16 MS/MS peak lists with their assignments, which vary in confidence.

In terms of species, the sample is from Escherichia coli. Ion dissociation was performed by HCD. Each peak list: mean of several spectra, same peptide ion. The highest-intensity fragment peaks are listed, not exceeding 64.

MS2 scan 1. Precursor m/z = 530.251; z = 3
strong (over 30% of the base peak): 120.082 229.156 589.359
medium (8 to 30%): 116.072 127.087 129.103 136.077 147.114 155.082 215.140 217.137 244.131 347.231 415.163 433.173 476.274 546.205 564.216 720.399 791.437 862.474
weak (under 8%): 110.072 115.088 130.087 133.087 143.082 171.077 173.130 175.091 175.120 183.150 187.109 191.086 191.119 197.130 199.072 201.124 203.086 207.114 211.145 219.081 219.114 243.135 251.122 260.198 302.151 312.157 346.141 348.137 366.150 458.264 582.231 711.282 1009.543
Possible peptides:
  E(-18.01)SFSM(+15.99)FAAMLESLK, almost certain
Monoisotopic mass: 1587.7313 Da | Taxon: Escherichia coli
Fragment annotation: F immonium (120.082); y5 (589.359); y6 (720.399); y7 (791.437); y4 (476.274); y3 (347.231); b4-H2O (415.163); y1 (147.114); y8 (862.474); b4 (433.173); y1-H2O (129.103); int LE-CO (215.140); int AA (143.082); int AM-CO (175.091); y4-H2O (458.264); int SL (201.124); y2 (260.198); int AA-CO (115.088); y1-NH3 (130.087); int LE (243.135); b2 (199.072); int AM (203.086); b3 (346.141); int FA (219.114); int FA-CO (191.119); y9 (1009.543); a2 (171.077); int M(+15.99)FA (366.150); int SL-CO (173.130)

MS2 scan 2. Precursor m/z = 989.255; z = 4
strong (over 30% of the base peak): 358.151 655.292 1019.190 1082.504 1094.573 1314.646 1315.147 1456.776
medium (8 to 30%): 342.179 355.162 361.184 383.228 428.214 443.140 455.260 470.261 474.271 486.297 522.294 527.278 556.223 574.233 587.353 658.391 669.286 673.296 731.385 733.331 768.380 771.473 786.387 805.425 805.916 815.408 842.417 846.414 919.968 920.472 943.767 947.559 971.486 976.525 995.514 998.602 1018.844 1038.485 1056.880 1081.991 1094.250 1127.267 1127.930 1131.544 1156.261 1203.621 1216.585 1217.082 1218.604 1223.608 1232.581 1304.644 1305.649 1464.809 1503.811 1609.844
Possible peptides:
  ESEDLVLIALN(+0.98)KPVGIVSTTEDGERDNIVDFVNHSK, highly likely
Monoisotopic mass: 3952.9906 Da
Fragment annotation: y24++ M+1 (1315.147); y30+++ (1094.573); y24++ (1314.646); y19++ M+1 (1082.504); y28+++ (1019.190); b6-H2O (655.292); y29+++ (1056.880); b4-H2O (443.140); b5-H2O (556.223); y22++ M+1 (1217.082); y24-H2O++ (1305.649); y19++ (1081.991); y6 (731.385); y20++ (1131.544); b5 (574.233); y27+++ (995.514); b7-H2O (768.380); y14++ (815.408); y22++ (1216.585); b6 (673.296); b7 (786.387); y18++ (1038.485); y7 (846.414); int FVN (361.184); y33+++ (1203.621)

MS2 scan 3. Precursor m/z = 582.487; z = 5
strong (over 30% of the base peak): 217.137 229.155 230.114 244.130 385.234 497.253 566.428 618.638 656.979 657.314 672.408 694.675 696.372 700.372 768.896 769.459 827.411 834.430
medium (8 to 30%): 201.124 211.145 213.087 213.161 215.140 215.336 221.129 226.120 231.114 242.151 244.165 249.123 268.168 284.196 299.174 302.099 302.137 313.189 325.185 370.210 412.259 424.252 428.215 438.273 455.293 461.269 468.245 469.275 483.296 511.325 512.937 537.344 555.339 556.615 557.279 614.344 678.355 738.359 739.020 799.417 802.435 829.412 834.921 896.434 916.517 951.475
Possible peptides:
  ERAPELMIDGEMHGDAALVEAIRNDR, highly likely
Monoisotopic mass: 2907.3967 Da | Taxon: Escherichia coli
Fragment annotation: y18+++ M+1 (657.314); b6 (696.372); y13++ (700.372); y18+++ (656.979); b7 (827.411); y17+++ (618.638); y14++ (768.896); y19+++ (694.675); y15++ (834.430); y14+++ (512.937); y20+++ (738.359); y11++ (614.344); int DGE (302.099); a7 (799.417); y15+++ (556.615); y15++ M+1 (834.921); int ALV (284.196); b6-H2O (678.355)

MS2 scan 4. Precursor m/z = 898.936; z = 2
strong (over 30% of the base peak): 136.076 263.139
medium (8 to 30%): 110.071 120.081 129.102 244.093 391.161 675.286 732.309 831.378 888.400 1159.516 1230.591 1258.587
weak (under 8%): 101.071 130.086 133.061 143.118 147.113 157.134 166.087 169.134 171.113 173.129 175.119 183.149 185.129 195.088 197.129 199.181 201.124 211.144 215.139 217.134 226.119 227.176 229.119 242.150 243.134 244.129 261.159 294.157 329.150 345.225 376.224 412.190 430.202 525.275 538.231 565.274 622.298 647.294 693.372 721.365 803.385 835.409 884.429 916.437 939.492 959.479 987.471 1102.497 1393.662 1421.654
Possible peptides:
  DQFFHGVGVDGVYLPF, almost certain
Monoisotopic mass: 1795.8570 Da | Taxon: Escherichia coli
Fragment annotation: y2 (263.139); Y immonium (136.076); H immonium (110.071); b11 (1159.516); b6 (732.309); F immonium (120.081); b2 (244.093); b7 (831.378); b12 (1258.587); b3 (391.161); b5 (675.286); b8 (888.400); a12 (1230.591); a5 (647.294); b9 (987.471); Q immonium (101.071); b10 (1102.497); a7 (803.385); int LP-CO (183.149); b13 (1421.654); int LP (211.144); y3 (376.224); int HG (195.088); int GVDG (329.150); b4 (538.231); a9 (959.479); a13 (1393.662); int HGV (294.157); y1 (166.087)

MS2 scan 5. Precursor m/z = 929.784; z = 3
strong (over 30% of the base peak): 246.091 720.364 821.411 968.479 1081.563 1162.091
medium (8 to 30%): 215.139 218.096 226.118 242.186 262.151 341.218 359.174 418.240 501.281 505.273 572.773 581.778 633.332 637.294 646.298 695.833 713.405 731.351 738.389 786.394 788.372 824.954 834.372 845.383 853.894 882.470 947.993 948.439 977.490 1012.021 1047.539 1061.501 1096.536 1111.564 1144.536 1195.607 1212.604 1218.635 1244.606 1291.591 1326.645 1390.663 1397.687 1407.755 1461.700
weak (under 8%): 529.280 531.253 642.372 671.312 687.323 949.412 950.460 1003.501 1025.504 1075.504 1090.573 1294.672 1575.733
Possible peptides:
  EAARQDYNLTEVANMLFTSQSGVSR, almost certain
Monoisotopic mass: 2786.3294 Da | Taxon: Escherichia coli
Fragment annotation: y9 (968.479); y8 (821.411); y10 (1081.563); int NM (246.091); y7 (720.364); b15++ (853.894); int NML (359.174); y12 (1326.645); b11 (1291.591); int NM-CO (218.096); b11++ (646.298); b11-H2O++ (637.294); y5 (505.273); y2 (262.151); b9 (1061.501); y13 (1397.687); b10-H2O++ (572.773); y6 (633.332); y11 (1212.604); b12++ (695.833); y4 (418.240); b12 (1390.663); b14++ (788.372); b13 (1461.700); int LT (215.139); b13++ (731.351); y18++ (977.490); b10-H2O (1144.536); b7 (834.372); b15-NH3++ (845.383); b10++ (581.778); b9++ (531.253); b6 (671.312); b14 (1575.733); y9-H2O (950.460); b12-NH3++ (687.323)

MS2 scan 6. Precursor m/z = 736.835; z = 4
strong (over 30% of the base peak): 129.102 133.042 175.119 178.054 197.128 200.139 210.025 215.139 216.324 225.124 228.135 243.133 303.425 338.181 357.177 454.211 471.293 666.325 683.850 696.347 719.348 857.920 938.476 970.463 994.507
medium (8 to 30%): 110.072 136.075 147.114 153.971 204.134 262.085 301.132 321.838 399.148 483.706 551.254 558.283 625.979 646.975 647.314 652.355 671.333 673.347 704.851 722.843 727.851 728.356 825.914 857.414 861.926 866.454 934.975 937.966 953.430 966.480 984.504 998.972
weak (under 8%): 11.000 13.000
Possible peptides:
  ELN(+0.98)IC(+57.02)TGC(+57.02)GPGAM(+15.99)EAPM(+15.99)KGAAVGHAQQR, highly likely
Monoisotopic mass: 2943.3096 Da | Taxon: Escherichia coli
Fragment annotation: a2 (215.139); y6 (696.347); y1 (175.119); C(cam) immonium (133.042); b2-H2O (225.124); y13++ (683.850); y10 (994.507); b2 (243.133); b4-NH3 (454.211); y16++ M+1 (857.920); int AVG (228.135); y8 (866.454); y19+++ M+1 (647.314); y16++ (857.414); H immonium (110.072); y19+++ (646.975)

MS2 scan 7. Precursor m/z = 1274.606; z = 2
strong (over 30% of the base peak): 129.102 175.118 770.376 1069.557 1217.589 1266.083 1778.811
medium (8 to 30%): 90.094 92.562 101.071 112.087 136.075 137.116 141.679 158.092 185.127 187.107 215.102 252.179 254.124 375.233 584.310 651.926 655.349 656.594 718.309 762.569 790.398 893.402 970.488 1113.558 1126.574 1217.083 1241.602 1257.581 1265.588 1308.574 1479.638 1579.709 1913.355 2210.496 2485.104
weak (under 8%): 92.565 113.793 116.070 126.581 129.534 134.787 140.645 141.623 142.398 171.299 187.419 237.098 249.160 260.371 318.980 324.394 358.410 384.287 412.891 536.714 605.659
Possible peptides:
  DVVNRADSIVGN(+0.98)TGQQCSAQEISR, highly likely
Monoisotopic mass: 2547.1983 Da | Taxon: Escherichia coli
Fragment annotation: b7 (770.376); y1 (175.118); precursor-NH3++ (1266.083); y17 (1778.811); b10 (1069.557); y3 (375.233); y14 (1479.638); b9 (970.488); y23++ (1217.083); a2 (187.107); b5 (584.310); precursor-H2O++ (1265.588); y8 (893.402); R-NH3 immonium (112.087); b6 (655.349); y1-NH3 (158.092); b11 (1126.574); b12 (1241.602); b2 (215.102); Q immonium (101.071); y7 (790.398)

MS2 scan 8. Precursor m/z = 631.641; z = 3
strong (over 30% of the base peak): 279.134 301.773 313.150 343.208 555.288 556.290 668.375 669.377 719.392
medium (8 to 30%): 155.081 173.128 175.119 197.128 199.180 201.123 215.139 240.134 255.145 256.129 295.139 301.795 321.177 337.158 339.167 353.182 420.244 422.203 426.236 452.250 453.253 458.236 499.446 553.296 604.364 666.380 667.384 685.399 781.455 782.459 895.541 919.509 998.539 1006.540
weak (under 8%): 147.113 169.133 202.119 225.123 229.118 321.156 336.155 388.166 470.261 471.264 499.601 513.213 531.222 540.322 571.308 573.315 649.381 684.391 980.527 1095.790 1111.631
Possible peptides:
  E(-18.01)LQC(+57.02)INM(+15.99)SSLDALVSSK, almost certain
Monoisotopic mass: 1891.9019 Da | Taxon: Escherichia coli
Fragment annotation: y7 (719.392); y3 (321.177); a2 (197.128); y4 (420.244); b3 (353.182); y9 (919.509); y10 (1006.540); y6 (604.364); b3-NH3 (336.155); b4 (513.213); b2 (225.123); y1 (147.113)

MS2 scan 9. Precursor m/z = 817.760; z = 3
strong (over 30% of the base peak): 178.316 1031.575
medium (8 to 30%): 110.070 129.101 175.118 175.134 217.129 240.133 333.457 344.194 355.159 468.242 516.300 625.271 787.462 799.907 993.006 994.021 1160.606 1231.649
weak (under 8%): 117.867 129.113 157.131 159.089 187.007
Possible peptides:
  E(-18.01)KDLSWITQHAEPFGIEITVR, highly likely
Monoisotopic mass: 2450.2594 Da | Taxon: Escherichia coli
Fragment annotation: y9 (1031.575); y9++ (516.300); b3 (355.159); y1 (175.118); y7 (787.462); y11 (1231.649); b4 (468.242); H immonium (110.070); b2 (240.133); W immonium (159.089); R immonium (129.113)

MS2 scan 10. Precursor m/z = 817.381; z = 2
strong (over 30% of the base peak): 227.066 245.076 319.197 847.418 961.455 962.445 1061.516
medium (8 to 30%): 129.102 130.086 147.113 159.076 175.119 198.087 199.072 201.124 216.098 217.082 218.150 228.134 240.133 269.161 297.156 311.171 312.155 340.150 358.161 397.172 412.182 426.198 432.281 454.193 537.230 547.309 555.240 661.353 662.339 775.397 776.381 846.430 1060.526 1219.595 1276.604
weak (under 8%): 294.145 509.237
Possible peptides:
  EDLGGTVDANN(+0.98)DITAK, about even
  EDLGGTVDAN(+0.98)NDITAK, about even
Localization is not certain.
Taxon: Escherichia coli
Fragment annotation under the best match: b2 (245.076); y9 (962.445); y3 (319.197); b2-H2O (227.066); y8 (847.418); y10 (1061.516); y13 (1276.604); y1 (147.113); y2 (218.150); y4 (432.281); y7 (776.381); b3-H2O (340.150); a2 (217.082); b6-H2O (555.240); y5 (547.309); y1-H2O (129.102); b4-H2O (397.172); y2-NH3 (201.124); y12 (1219.595); int GGT (216.098); y6 (662.339); int GGT-H2O (198.087); y1-NH3 (130.086); int GT (159.076); b3 (358.161); int LGG (228.134); b5-H2O (454.193)

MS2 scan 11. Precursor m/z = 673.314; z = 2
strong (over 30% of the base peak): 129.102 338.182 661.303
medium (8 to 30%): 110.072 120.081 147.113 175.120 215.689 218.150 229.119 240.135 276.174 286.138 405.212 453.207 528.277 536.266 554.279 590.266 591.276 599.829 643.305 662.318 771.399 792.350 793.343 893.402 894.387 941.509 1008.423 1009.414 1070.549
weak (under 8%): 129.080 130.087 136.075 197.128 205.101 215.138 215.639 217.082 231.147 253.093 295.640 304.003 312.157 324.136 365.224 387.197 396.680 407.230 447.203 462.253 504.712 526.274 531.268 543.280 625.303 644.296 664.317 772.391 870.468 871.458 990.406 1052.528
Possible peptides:
  E(-18.01)LLDTMAHDYR, almost certain
Monoisotopic mass: 1344.6132 Da | Taxon: Escherichia coli
Fragment annotation: y2 (338.182); y5 (661.303); b5 (554.279); b9 (1008.423); y6 (792.350); y4 (590.266); b8 (893.402); y3 (453.207); b5-H2O (536.266); y5 M+1 (662.318); H immonium (110.072); b9 M+1 (1009.414); int LD (229.119); y1 (175.120); y4 M+1 (591.276); y6 M+1 (793.343); y5-H2O (643.305); b8++ (447.203); int HD (253.093); b9-H2O (990.406); Y immonium (136.075); int DT (217.082); a2 (197.128); y5-NH3 (644.296); b9++ (504.712); y6++ (396.680); precursor-H2O++ (664.317)

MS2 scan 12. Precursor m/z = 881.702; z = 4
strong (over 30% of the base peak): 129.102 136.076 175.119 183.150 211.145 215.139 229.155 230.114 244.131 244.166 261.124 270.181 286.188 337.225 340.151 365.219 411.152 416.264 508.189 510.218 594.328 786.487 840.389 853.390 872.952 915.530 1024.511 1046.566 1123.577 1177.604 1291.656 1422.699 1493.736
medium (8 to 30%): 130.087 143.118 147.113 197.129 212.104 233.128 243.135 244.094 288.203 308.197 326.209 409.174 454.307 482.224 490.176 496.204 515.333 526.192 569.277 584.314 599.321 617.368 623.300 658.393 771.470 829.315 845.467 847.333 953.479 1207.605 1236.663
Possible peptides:
  EHFVLDILVDDGHVRGLVAM(+15.99)NMMEGTLVQIR, more likely than not
  EHFVLDILVDDGHVRGLVAMNM(+15.99)MEGTLVQIR, less likely
Localization is not certain.
Taxon: Escherichia coli
Fragment annotation under the best match: y9 (1046.566); y11 (1291.656); y8 (915.530); y7 (786.487); int GLV (270.181); y10 (1177.604); y3 (416.264); y1 (175.119); y4 (515.333); int LVQI (454.307); y2 (288.203)

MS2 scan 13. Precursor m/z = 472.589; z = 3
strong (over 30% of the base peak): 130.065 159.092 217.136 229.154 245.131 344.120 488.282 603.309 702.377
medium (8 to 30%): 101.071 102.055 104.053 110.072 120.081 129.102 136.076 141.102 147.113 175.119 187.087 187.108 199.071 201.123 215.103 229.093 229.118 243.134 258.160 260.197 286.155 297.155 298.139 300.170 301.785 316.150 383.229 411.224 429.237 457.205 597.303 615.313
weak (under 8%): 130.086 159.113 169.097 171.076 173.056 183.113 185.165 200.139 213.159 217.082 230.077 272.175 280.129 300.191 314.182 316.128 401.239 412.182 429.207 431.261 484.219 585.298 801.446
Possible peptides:
  ESVIWVVDGGNIK, almost certain
Monoisotopic mass: 1414.7456 Da | Taxon: Escherichia coli
Fragment annotation: y6 (603.309); y5 (488.282); W immonium (159.092); y7 (702.377); int DGGN (344.120); b3-H2O (298.139); y1-H2O (129.102); b3 (316.150); b5-H2O (597.303); int IW (300.170); b4-H2O (411.224); y1 (147.113); int GGN (229.093); int WV-CO (258.160); y2 (260.197); b4 (429.237); b5 (615.313); a1 (102.055); b2-H2O (199.071); int SV (187.108); int WV (286.155); int VD (215.103); y1-NH3 (130.086); int VI-CO (185.165); int VI (213.159); int IW-CO (272.175); int SV-CO (159.113); int SV-H2O (169.097); y4 (431.261); int SVI (300.191); int DGG (230.077); int DG (173.056); y8 (801.446); b2 (217.082); y6-H2O (585.298); a4 (401.239)

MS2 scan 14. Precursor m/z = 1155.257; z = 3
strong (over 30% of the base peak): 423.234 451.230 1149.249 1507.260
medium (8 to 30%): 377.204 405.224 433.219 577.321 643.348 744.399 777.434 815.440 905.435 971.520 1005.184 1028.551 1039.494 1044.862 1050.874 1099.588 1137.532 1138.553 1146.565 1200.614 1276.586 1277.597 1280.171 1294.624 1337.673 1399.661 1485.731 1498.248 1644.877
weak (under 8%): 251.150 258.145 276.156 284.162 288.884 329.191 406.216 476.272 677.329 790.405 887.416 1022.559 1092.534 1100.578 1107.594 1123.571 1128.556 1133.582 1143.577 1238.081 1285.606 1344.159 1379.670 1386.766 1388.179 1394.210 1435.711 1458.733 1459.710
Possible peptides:
  EALHPEIDGC(+57.02)EGILNAMARPQTAIVSLTVTEK, highly likely
Monoisotopic mass: 3462.7487 Da | Taxon: Escherichia coli
Fragment annotation: y28++ (1507.260); b4 (451.230); precursor-H2O+++ (1149.249); a4 (423.234); y24++ (1280.171); y3 (377.204); b4-H2O (433.219); y29+++ (1050.874); y25++ (1337.673); b8 (905.435); y5 (577.321); b24++ (1294.624); b19++ (1039.494); y7 (777.434); b28-H2O++ (1485.731); y28-H2O++ (1498.248); b7 (790.405); b25++ (1344.159); b27-NH3++ (1435.711); b6 (677.329); y26++ (1394.210); y4 (476.272); b23++ (1238.081); b8-H2O (887.416); y2-H2O (258.145); y2 (276.156); b24-H2O++ (1285.606); y27++ (1458.733); y13 (1386.766); int LH (251.150)

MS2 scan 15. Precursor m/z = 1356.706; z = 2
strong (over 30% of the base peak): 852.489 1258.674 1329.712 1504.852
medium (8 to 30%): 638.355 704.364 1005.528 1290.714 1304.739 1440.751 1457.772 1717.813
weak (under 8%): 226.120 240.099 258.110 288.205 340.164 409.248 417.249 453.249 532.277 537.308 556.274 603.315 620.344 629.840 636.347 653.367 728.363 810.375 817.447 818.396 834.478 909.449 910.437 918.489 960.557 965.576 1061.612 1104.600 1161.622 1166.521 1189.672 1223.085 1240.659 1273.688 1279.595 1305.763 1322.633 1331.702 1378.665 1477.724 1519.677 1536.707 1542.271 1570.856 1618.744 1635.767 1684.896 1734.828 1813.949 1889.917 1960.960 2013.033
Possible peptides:
  DTIVVTAAEQNLQAPGVSTITADEIR, almost certain
Monoisotopic mass: 2711.3978 Da | Taxon: Escherichia coli
Fragment annotation: y12 (1258.674); y13 (1329.712); y9 (1005.528); y14 (1457.772); y6 (704.364); y14-NH3 (1440.751); y15 (1570.856); y16 (1684.896); y3 (417.249); y2 (288.205); y8 (918.489); y7 (817.447); int EQ (258.110); y11 (1161.622); y4 (532.277); y5 (603.315); y12-H2O (1240.659); int EQ-H2O (240.099); y19 (2013.033); y10 (1104.600); int APG (226.120)

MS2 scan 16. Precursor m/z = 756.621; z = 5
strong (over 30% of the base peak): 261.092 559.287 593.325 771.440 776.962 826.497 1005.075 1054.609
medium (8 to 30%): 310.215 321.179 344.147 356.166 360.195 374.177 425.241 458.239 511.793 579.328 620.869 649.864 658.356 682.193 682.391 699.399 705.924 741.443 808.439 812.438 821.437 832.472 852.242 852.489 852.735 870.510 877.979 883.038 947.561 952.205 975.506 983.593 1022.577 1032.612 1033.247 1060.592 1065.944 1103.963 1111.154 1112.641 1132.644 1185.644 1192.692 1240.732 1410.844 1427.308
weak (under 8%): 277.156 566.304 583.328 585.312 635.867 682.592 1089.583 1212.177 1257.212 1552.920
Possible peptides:
  EMLPIVDKPMIQYIVDEIVAAGIKEIVLVTHSSK, almost certain
Monoisotopic mass: 3778.0664 Da
Fragment annotation: b2 (261.092); y20++ (1054.609); y19++ (1005.075); y16++ (826.497); y15++ (776.962); y5 (559.287); y7 (771.440); y14++ (741.443); y6 (658.356); y21++ (1111.154); y22++ (1192.692); y10 (1112.641); y17++ (883.038); y29+++ (1065.944); y18++ (947.561); y8 (870.510); b3 (374.177); y4 (458.239); y11 (1240.732); y13++ (705.924); int PIV (310.215); int PIVD (425.241); y13 (1410.844); b3-H2O (356.166); y3 (321.179); y9 (983.593); int VDE (344.147); y26++ (1427.308); y11++ (620.869); int YI (277.156); y15 (1552.920); b5-H2O (566.304)